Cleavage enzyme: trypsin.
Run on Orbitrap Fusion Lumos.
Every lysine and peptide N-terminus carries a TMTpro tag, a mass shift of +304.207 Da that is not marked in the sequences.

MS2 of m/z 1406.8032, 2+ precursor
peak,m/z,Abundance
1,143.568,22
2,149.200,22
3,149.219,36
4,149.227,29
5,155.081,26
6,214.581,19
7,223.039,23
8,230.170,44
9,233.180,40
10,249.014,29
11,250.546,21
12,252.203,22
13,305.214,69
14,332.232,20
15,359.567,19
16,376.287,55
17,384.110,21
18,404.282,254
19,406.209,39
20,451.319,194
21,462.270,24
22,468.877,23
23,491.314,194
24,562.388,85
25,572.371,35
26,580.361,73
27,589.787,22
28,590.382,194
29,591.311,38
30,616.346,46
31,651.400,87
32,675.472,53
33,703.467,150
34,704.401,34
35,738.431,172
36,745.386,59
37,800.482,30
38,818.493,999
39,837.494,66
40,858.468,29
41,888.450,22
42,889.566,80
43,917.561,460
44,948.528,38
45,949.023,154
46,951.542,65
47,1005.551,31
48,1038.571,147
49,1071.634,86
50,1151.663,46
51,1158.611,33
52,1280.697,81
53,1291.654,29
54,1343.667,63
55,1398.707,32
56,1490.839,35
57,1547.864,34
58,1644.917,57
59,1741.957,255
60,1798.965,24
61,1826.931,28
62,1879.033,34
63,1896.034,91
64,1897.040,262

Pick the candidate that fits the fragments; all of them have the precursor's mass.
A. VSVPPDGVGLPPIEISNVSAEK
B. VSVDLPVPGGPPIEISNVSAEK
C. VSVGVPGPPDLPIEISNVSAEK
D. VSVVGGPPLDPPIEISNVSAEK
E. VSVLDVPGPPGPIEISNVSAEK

Choice E, VSVLDVPGPPGPIEISNVSAEK. In terms of matched b and y ions, the counts are 13 for A, 16 for B, 13 for C, 14 for D and 22 for E.

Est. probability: 0.99
Explained peaks: 451.319 y1; 580.361 y2; 651.400 y3; 738.431 y4; 837.494 y5; 951.542 y6; 1038.571 y7; 1151.663 y8; 1280.697 y9; 1490.839 y11; 1547.864 y12; 1644.917 y13; 1741.957 y14; 1896.034 y16; 948.528 y16²⁺; 404.282 b1; 491.314 b2; 590.382 b3; 703.467 b4; 818.493 b5; 917.561 b6; 1071.634 b8; 572.371 b3-H2O; 800.482 b5-H2O; 376.287 a1; 562.388 a3; 675.472 a4; 889.566 a6; 155.081 internal-PG; 406.209 internal-PGPPG; 462.270 internal-PPGPI; 591.311 internal-PPGPIE; 305.214 whole tag